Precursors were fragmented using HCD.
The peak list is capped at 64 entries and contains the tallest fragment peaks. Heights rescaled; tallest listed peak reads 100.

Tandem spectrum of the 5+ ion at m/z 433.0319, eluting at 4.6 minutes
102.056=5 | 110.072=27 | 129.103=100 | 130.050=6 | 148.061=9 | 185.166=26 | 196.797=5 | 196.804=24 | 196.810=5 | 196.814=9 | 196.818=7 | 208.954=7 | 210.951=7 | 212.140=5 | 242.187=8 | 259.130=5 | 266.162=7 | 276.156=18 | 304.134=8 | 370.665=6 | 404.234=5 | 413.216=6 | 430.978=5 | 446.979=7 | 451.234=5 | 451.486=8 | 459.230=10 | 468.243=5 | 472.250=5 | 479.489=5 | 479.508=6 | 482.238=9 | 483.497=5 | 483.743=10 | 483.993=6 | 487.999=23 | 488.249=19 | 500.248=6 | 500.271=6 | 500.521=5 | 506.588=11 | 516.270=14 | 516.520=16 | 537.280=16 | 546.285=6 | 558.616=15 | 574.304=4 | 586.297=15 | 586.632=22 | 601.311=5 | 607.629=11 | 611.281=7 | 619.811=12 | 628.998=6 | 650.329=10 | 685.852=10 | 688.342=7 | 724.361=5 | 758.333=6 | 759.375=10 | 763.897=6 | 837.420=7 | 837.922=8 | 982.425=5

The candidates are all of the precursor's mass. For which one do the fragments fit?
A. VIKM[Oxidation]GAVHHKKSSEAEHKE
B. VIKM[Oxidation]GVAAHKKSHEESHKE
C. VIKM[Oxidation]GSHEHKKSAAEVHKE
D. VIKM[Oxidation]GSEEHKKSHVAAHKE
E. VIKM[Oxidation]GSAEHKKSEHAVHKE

Candidate B. Looking at matched b and y ions, we get 7 for A, 15 for B, 7 for C, 8 for D and 7 for E.

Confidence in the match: 99%
Annotation: 110.07: immonium H | 185.17: a2 | 276.16: y2 | 558.62: y15(3+) | 619.81: y10(2+) | 506.59: y13(3+) | 607.63: y16(3+) | 650.33: y17(3+) | 459.23: y11(3+) | 759.38: y13(2+) | 482.24: y4-H2O | 148.06: y1 | 837.92: y15(2+) iso1 | 304.13: int M[Oxidation]GV | 611.28: y5-H2O | 837.42: y15(2+) | 688.34: y11(2+) | 130.05: y1-H2O | 500.25: y4 | 758.33: y6 | 413.22: y3 | 370.67: y6-H2O(2+) | 982.43: y8 | 102.06: immonium E | 259.13: y2-NH3